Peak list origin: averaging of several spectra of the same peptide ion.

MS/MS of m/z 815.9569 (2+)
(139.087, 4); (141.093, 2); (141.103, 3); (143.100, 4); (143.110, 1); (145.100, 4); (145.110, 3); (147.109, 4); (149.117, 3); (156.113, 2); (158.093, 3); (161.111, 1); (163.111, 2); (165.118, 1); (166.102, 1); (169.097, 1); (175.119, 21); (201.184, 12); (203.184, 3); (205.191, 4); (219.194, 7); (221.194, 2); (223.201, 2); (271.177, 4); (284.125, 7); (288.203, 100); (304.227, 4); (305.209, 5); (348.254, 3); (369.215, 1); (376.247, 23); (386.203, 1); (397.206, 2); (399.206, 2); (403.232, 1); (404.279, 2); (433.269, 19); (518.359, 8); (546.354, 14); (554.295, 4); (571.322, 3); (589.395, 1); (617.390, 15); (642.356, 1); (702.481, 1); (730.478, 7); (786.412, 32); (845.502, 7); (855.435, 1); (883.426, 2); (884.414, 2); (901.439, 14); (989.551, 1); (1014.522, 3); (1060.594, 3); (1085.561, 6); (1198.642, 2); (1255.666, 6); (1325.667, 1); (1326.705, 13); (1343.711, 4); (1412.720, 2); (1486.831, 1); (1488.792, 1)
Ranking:
* [iTRAQ8plex]-AGIAIN[Deamidated]GSAPADIR 0.99
Modified residues: an iTRAQ 8-plex tag on the N-terminus and deamidation on N6 | Monoisotopic mass: 1629.8993 Da
Annotation: internal AP-CO 141.103, y1-NH3 158.093, internal AP 169.097, y1 175.119, y2-NH3 271.177, internal PAD 284.125, y2 288.203, intact tag 305.209, a1 348.254, b1 376.247, y3-NH3 386.203, internal PADI 397.206, y3 403.232, b2 433.269, a3 518.359, b3 546.354, y5-NH3 554.295, y5 571.322, a4 589.395, b4 617.390, y6 642.356, a5 702.481, b5 730.478, y8 786.412, b6 845.502, y9-H2O 883.426, y9-NH3 884.414, y9 901.439, b8 989.551, y10 1014.522, b9 1060.594, y11 1085.561, y12 1198.642, y13 1255.666, b12 1343.711

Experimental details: Species: Escherichia coli. Frag. method: HCD.